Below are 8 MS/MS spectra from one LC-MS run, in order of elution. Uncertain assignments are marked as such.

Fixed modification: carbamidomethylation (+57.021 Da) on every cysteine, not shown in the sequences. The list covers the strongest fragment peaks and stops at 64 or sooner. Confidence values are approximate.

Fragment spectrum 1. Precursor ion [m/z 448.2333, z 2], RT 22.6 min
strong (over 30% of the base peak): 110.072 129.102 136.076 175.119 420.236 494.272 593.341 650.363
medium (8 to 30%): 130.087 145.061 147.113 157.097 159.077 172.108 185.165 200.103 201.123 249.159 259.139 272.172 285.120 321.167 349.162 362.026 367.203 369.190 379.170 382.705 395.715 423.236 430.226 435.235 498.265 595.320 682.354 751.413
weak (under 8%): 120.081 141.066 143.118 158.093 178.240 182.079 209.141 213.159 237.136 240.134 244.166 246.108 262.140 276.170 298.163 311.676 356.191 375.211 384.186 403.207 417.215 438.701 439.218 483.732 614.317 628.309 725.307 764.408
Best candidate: SGTGVAFTR
Chance of being right: 99%
Modified residues: none | Error: -4.3 ppm | Share of listed intensity explained: 38% | Bonds covered: 7 of 8 | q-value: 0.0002 | Order not shown by the fragments: S1-G2
Assignments:
120.081 → immonium F
145.061 → b2
158.093 → y1-NH3
175.119 → y1
246.108 → b3
259.139 → y2-NH3
276.170 → y2
285.120 → b4-H2O
367.203 → y7-H2O^2+
384.186 → b5-H2O
395.715 → y8-H2O^2+
423.236 → y3
494.272 → y4
593.341 → y5
650.363 → y6
751.413 → y7

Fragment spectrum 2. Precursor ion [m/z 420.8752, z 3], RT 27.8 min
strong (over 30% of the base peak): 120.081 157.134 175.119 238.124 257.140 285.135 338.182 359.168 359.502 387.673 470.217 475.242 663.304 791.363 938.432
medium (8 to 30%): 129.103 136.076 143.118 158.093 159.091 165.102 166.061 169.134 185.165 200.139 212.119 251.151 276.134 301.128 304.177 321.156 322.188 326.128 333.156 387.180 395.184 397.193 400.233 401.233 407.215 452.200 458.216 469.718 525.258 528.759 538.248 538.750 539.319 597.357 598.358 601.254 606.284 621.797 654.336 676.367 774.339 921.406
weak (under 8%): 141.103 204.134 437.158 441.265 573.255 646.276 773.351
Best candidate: AIHFQGMHYR isolated at M+1
Chance of being right: 99%
Modified residues: none | Share of listed intensity explained: 76% | Bonds covered: 8 of 9 | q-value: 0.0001 | Order not shown by the fragments: A1-I2
Assignments:
120.081 → immonium F
136.076 → immonium Y
157.134 → a2
158.093 → y1-NH3
175.119 → y1
238.124 → y3^2+
251.151 → internal IH
257.140 → internal HF-CO
276.134 → internal FQ
285.135 → internal HF
301.128 → internal HY
304.177 → b3-H2O
321.156 → y2-NH3
322.188 → b3
326.128 → internal GMH
333.156 → internal FQG
338.182 → y2
359.168 → y8^3+
359.502 → y8^3+ M+1
387.673 → y6-NH3^2+
458.216 → y3-NH3
469.718 → y7^2+
470.217 → internal HFQG
475.242 → y3
538.248 → y8^2+
538.750 → y8^2+ M+1
606.284 → y4
646.276 → y5-NH3
654.336 → b6
663.304 → y5
774.339 → y6-NH3
791.363 → y6
921.406 → y7-NH3
938.432 → y7

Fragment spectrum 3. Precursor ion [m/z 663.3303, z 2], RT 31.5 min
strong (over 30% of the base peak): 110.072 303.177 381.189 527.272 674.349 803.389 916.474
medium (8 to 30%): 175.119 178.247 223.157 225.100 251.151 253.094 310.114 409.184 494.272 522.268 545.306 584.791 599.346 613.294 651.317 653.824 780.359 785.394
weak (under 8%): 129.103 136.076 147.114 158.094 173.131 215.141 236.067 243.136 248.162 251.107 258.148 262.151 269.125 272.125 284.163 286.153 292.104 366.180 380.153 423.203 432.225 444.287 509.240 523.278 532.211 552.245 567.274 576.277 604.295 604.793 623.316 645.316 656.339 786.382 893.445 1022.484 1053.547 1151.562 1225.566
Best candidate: VGDHLEELEQR isolated at M+1
Chance of being right: 99%
Modified residues: none | Share of listed intensity explained: 85% | Bonds covered: 10 of 10 | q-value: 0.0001 | Order not shown by the fragments: none
Assignments:
110.072 → immonium H
129.103 → a2
158.094 → y1-NH3
175.119 → y1
215.141 → internal LE-CO
223.157 → internal HL-CO
225.100 → internal DH-CO
243.136 → internal LE
251.151 → internal HL
253.094 → internal DH
272.125 → b3
286.153 → y2-NH3
303.177 → y2
310.114 → internal GDH
366.180 → internal DHL
381.189 → a4
409.184 → b4
423.203 → internal GDHL
432.225 → y3
494.272 → a5
509.240 → internal HLEE
522.268 → b5
527.272 → y8^2+
545.306 → y4
576.277 → y9-NH3^2+
584.791 → y9^2+
604.295 → y10-H2O^2+
604.793 → y10-H2O^2+ M+1
613.294 → y10^2+
623.316 → a6
651.317 → b6
653.824 → p-H2O^2+
656.339 → y5-H2O
674.349 → y5
780.359 → b7
785.394 → y6-H2O
803.389 → y6
893.445 → b8
916.474 → y7
1022.484 → b9
1053.547 → y8
1225.566 → y10

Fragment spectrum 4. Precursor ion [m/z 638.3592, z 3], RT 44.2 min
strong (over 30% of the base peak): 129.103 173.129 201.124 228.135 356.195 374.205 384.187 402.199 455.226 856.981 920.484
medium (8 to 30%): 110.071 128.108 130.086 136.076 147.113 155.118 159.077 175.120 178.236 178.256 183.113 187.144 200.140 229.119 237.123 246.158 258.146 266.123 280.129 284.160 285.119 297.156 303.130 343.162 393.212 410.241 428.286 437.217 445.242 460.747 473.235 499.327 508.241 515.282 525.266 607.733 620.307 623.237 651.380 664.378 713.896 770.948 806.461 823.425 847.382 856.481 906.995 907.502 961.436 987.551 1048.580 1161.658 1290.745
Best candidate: VTTALHQLKPGDTVYLR isolated at M+1
Chance of being right: 99%
Modified residues: none | Share of listed intensity explained: 36% | Bonds covered: 9 of 16 | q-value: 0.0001 | Order not shown by the fragments: T3-L5, H6-Q7, G11-D12, T13-L16
Assignments:
110.071 → immonium H
136.076 → immonium Y
173.129 → a2
175.120 → y1
183.113 → b2-H2O
201.124 → b2
284.160 → b3-H2O
460.747 → y8^2+
651.380 → y5
713.896 → y12^2+
823.425 → y7
856.481 → y15^2+
856.981 → y15^2+ M+1
906.995 → y16^2+
907.502 → y16^2+ M+1
920.484 → y8
1048.580 → y9
1161.658 → y10

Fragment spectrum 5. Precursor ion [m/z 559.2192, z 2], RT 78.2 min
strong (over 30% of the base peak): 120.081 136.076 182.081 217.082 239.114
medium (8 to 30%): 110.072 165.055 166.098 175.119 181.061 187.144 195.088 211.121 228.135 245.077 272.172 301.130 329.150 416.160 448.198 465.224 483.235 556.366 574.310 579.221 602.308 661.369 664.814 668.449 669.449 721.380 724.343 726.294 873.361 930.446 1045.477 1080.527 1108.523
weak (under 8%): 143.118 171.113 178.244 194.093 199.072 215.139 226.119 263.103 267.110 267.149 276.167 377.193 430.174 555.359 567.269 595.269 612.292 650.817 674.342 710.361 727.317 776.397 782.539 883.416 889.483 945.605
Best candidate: DEFFYHEM
Chance of being right: 70%
Assignments:
110.072 → immonium H
120.081 → immonium F
136.076 → immonium Y
217.082 → a2
245.077 → b2
416.160 → y3
430.174 → internal YHE
448.198 → internal FYH
579.221 → y4
595.269 → internal FFYH
726.294 → y5
873.361 → y6

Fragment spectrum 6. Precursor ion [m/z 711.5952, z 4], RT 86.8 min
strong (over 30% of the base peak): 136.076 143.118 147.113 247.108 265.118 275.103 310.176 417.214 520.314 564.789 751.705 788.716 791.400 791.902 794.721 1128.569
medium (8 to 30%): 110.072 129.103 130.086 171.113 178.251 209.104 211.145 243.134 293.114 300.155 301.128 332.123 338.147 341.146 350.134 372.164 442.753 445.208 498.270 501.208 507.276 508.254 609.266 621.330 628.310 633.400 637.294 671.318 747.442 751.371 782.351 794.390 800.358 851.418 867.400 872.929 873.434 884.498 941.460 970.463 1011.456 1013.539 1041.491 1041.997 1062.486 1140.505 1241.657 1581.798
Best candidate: EYGLEGIEAHYPNEIN(+0.98)EHNLPLYK
Chance of being right: 99%
Modified residues: deamidation on N16 | Error: +2.4 ppm | Share of listed intensity explained: 77% | Bonds covered: 17 of 23 | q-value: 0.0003 | Organism: Moorella thermoacetica | Order not shown by the fragments: E1-Y2, G6-I7, E8-A9, P12-E14, P21-L22
Assignments:
110.072 → immonium H
129.103 → y1-H2O
130.086 → y1-NH3
136.076 → immonium Y
143.118 → internal GL-CO
147.113 → y1
171.113 → internal GL
209.104 → internal AH
211.145 → internal LP
243.134 → internal LE
265.118 → a2
275.103 → b2-H2O
293.114 → b2
300.155 → internal GLE
301.128 → internal HY
310.176 → y2
332.123 → b3-H2O
338.147 → internal EAH
341.146 → internal PNE
350.134 → b3
372.164 → internal AHY
442.753 → y7^2+
445.208 → b4-H2O
498.270 → y8-H2O^2+
501.208 → internal EAHY
507.276 → y8^2+
520.314 → y4
564.789 → y9^2+
621.330 → y10^2+
633.400 → y5
671.318 → b12-H2O^2+
747.442 → y6
751.371 → y19^3+
751.705 → y19^3+ M+1
791.400 → y13^2+
791.902 → y13^2+ M+1
794.390 → y20^3+
872.929 → y14^2+
873.434 → y14^2+ M+1
884.498 → y7
941.460 → y15^2+
1013.539 → y8
1041.491 → y17^2+
1041.997 → y17^2+ M+1
1128.569 → y9
1241.657 → y10
1581.798 → y13

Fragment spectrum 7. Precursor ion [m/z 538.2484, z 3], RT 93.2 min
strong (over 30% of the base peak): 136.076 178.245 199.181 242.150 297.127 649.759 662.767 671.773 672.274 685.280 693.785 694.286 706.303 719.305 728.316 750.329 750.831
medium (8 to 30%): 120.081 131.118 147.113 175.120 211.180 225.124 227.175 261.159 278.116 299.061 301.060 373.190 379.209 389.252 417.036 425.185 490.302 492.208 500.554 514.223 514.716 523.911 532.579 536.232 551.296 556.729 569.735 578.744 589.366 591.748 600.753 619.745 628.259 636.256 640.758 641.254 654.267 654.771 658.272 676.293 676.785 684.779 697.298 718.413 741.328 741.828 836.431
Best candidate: ILADEAYFTATFGR, carrying a calcium ion in place of two protons (+37.947 Da) at an undetermined site
Chance of being right: 90%
Assignments:
120.081 → immonium F
136.076 → immonium Y
175.120 → y1
199.181 → a2
227.175 → b2
379.209 → y3
500.554 → y13^3+
532.579 → p-NH3^3+
551.296 → y5
591.748 → y10-H2O^2+
600.753 → y10^2+
649.759 → y11-NH3^2+
658.272 → y11^2+
684.779 → y12-H2O^2+
685.280 → y12-NH3^2+
693.785 → y12^2+
694.286 → y12^2+ M+1
741.328 → y13-H2O^2+
741.828 → y13-H2O^2+ M+1
750.329 → y13^2+
750.831 → y13^2+ M+1

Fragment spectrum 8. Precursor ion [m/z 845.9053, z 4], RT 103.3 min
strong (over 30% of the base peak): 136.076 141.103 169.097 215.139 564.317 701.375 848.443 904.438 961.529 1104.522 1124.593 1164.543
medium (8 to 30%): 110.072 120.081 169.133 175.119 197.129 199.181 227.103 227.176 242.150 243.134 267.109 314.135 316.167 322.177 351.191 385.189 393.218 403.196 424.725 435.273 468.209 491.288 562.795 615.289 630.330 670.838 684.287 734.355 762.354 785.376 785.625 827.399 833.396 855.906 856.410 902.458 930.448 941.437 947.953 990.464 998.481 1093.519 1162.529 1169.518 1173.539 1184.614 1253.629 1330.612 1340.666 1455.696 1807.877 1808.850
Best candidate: ELPAFSVQYHPESSPGPTDSEYLFHEFIR isolated at M+1
Chance of being right: 98%
Modified residues: none | Share of listed intensity explained: 79% | Bonds covered: 18 of 28 | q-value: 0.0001 | Order not shown by the fragments: E1-L2, P3-A4, S6-H10, P11-S13, P17-T18, F27-I28
Assignments:
110.072 → immonium H
120.081 → immonium F
136.076 → immonium Y
141.103 → internal PA-CO
169.097 → internal PA
175.119 → y1
215.139 → a2
227.103 → internal PE
243.134 → b2
267.109 → internal HE
314.135 → internal PES
316.167 → internal PAF
322.177 → b3-H2O
351.191 → y5^2+
393.218 → b4-H2O
403.196 → internal PAFS
424.725 → y6^2+
435.273 → y3
468.209 → internal PGPTD
562.795 → y8^2+
564.317 → y4
630.330 → internal PAFSVQ
670.838 → y10^2+
701.375 → y5
734.355 → b13-H2O^2+
827.399 → y13^2+
848.443 → y6
855.906 → y14^2+
856.410 → y14^2+ M+1
904.438 → y15^2+
941.437 → y24^3+
947.953 → y16^2+
961.529 → y7
990.464 → y25^3+
1104.522 → y19^2+
1124.593 → y8
1164.543 → y20-NH3^2+
1253.629 → y9
1340.666 → y10
1455.696 → y11
1807.877 → y15

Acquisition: The biological material was derived from Moorella thermoacetica ATCC 39073. Proteomics of the Moorella thermoacetica-CdS photosynthetic biohybrid system, aiming to clarify electron transport, CO2 fixation and energy production. The digesting enzyme was trypsin. MS/MS on Orbitrap Fusion Lumos, fragmentation by HCD.